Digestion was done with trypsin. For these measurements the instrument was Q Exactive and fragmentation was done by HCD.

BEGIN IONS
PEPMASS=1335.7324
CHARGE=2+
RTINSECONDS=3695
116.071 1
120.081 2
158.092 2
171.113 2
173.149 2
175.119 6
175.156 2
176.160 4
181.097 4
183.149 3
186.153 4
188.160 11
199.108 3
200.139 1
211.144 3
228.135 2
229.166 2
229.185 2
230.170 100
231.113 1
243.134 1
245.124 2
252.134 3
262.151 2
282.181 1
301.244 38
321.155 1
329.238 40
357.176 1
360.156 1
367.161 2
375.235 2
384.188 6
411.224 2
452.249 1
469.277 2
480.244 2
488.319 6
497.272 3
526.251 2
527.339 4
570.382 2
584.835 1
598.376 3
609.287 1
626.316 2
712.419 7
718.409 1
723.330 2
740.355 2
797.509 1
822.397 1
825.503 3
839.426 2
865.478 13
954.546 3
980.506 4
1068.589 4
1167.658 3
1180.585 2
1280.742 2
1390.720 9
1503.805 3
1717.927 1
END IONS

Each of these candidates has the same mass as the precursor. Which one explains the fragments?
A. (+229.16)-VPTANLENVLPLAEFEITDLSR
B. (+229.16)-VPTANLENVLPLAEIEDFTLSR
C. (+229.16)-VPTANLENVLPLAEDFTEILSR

C, which is (+229.16)-VPTANLENVLPLAEDFTEILSR.

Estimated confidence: 0.99
Peak labels: intact tag 230.170, b1 329.238, a1 301.244, y7 865.478, y12 1390.720, b5 712.419, y4 488.319, y1 175.119, internal PTAN 384.188, b8 1068.589, internal PT-H2O 181.097, b3 527.339, y8 980.506, b4 598.376, b7 954.546, b6 825.503, b9 1167.658, internal PT 199.108, internal PTANL 497.272, internal LP-CO 183.149, y13 1503.805, internal LP 211.144, internal PT-CO 171.113, internal PLAED 526.251, b10 1280.742, internal PLAE 411.224, y1-NH3 158.092, a4 570.382, y3 375.235, imm(F) 120.081, y2 262.151, y2-NH3 245.124, y10 1180.585, internal PTANLE 626.316, internal NL 228.135, a6 797.509, internal PLA 282.181, internal LE 243.134, internal NLE 357.176, y6 718.409, internal NL-CO 200.139